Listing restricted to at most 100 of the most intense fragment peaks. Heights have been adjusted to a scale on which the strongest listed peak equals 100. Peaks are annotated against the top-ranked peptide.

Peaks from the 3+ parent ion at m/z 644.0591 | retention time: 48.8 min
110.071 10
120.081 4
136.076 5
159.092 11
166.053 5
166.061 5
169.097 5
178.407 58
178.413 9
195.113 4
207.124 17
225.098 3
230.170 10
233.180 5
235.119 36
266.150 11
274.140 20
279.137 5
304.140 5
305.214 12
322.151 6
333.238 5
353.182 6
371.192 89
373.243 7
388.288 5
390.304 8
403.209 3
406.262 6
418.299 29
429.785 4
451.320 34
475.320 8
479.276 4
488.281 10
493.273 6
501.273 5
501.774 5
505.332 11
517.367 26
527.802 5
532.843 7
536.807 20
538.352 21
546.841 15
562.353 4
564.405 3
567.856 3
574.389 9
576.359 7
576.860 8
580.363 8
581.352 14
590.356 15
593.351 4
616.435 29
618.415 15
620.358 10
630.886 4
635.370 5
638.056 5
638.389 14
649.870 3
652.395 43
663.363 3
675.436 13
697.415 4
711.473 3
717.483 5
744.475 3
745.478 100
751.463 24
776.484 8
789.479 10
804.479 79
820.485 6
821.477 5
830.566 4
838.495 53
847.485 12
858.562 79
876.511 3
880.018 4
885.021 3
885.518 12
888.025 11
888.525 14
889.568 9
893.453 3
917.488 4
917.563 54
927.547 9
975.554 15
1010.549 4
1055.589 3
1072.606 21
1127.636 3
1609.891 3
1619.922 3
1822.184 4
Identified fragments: 110.071 (imm(H)), 207.124 (int PH-CO), 225.098 (int HS), 235.119 (int PH), 304.140 (int PHS-H2O), 305.214 (whole tag), 322.151 (int PHS), 390.304 (a1), 418.299 (b1), 451.320 (y1), 479.276 (y6-H2O^2), 488.281 (y6^2), 517.367 (b2), 527.802 (y7-H2O^2), 536.807 (y7^2), 538.352 (y2), 546.841 (b7^2), 581.352 (b8-H2O^2), 590.356 (b8^2), 593.351 (y8^2), 616.435 (b3), 630.886 (b9-H2O^2), 635.370 (y3-NH3), 638.056 (precursor-H2O^3), 638.389 (precursor-NH3^3), 652.395 (y3), 717.483 (a4), 745.478 (b4), 751.463 (y4), 820.485 (y5-H2O), 821.477 (y5-NH3), 830.566 (a5), 838.495 (y5), 858.562 (b5), 975.554 (y6), 1055.589 (y7-NH3), 1072.606 (y7)
Possible peptides:
1) (+304.21)-IVVELPHSVNSK(+304.21), 99%
Modifications: a TMTpro tag on the N-terminus and a TMTpro tag on K12; Elemental formula: C75[13C]14H150N18[15N]4O24; Precursor mass error: +0.5 ppm; Cleavages seen: 11 of 11; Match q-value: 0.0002; Protein: Prostaglandin reductase 3 (PTGR3, Q8N4Q0); Protein positions: 365-376; Observed mass: 1929.155 Da; Order not shown by the fragments: none

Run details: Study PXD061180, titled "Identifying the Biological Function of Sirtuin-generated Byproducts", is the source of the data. Material from Homo sapiens was analysed. Experimental condition: strain: HCT116; material: cell lysate; extract: soluble fraction after 48-58 °C heat gradient; multiplexed treatments: water control, O-acetyl-ADP-ribose, ADP-ribose, nicotinamide, NAD, AMP (1 mM each). The protein sample was treated with trypsin for digestion. Mass spectrometer Orbitrap Fusion Lumos, fragmentation HCD.